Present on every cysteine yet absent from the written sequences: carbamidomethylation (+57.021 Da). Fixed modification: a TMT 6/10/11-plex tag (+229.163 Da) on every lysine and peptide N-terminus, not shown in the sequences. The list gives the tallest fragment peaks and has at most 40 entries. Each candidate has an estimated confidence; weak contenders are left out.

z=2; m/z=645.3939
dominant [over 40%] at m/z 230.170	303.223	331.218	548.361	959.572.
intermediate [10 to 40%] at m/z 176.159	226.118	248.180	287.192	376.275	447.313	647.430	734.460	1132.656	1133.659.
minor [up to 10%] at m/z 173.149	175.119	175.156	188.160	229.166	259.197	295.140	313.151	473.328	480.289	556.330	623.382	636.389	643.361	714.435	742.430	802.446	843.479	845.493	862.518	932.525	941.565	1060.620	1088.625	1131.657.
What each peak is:
- internal-PQ, 226.12
- cleaved tag, 230.17
- internal-PQS-H2O, 295.14
- a1+, 303.22
- internal-PQS, 313.15
- b1+, 331.22
- y1+, 376.28
- y2+, 447.31
- y7++, 480.29
- y3+, 548.36
- b3+, 556.33
- prec-H2O++, 636.39
- b4+, 643.36
- y4+, 647.43
- a5+, 714.44
- y5+, 734.46
- b5+, 742.43
- b6+, 843.48
- y6-NH3+, 845.49
- y6+, 862.52
- y7-H2O+, 941.57
- y7+, 959.57
Interpretation: TPQSVTAK - near certain
Monoisotopic mass: 1288.7756 Da; Share of listed intensity explained: 78%; Organism: Homo sapiens

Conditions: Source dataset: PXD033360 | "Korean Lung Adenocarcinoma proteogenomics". organism=Homo sapiens. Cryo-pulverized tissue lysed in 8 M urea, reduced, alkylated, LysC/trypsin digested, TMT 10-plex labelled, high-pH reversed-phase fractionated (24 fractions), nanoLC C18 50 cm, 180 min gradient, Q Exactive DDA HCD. Recorded for this sample: material: lung tissue; clinical group: never-smoker lung adenocarcinoma without EGFR or ALK alteration; extract: tryptic peptides, high-pH reversed-phase fraction, global proteome; fraction: 3. Protease used: trypsin. The instrument was Q Exactive, and the fragmentation method was HCD.